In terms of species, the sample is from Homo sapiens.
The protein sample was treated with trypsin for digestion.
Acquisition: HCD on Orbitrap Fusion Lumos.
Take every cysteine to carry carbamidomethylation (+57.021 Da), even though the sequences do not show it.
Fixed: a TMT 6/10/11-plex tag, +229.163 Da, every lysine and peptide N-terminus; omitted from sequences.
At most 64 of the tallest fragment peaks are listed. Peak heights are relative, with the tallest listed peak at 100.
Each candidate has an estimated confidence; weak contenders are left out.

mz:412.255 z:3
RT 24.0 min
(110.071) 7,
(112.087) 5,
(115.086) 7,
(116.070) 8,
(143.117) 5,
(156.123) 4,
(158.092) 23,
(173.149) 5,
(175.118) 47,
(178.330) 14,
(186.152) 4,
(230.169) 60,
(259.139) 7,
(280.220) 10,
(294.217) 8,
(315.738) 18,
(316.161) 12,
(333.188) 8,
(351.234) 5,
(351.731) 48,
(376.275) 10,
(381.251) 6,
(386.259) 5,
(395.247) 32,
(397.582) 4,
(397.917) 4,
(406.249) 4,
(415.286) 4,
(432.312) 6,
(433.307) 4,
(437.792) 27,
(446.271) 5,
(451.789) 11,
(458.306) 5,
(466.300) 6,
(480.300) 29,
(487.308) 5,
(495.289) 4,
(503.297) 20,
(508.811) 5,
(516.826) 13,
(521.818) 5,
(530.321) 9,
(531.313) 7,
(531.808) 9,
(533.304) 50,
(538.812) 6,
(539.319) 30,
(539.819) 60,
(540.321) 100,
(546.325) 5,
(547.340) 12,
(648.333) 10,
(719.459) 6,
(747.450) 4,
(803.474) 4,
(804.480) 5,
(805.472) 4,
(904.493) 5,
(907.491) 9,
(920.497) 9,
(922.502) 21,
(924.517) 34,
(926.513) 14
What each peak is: y1 +R at 175.118, y3 +GT at 333.188, y4 +L at 446.271, y5 +S at 533.304, y6 +D at 648.333, b1++ +K at 294.217, b2++ +D at 351.731, b3++ +S at 395.247, b4++ +L at 451.789, b5++ +G at 480.300, y1-NH3 at 158.092, y2-NH3 at 259.139, y3-NH3 at 316.161, b6-H2O++ at 521.818, prec-H2O+++ at 406.249, R-NH3 immonium at 112.087, tag ion at 230.169
Sequences that fit:
1. KDSLGTR	99%
PTMs: only the fixed ones
Calculated mass: 1233.7447 Da
Explained intensity: 39%
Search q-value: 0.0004
Protein: Long-chain-fatty-acid--CoA ligase 4 (ACSL4, O60488)
Residues: 93-99
Taxon: Homo sapiens
Stretches of unproven order: none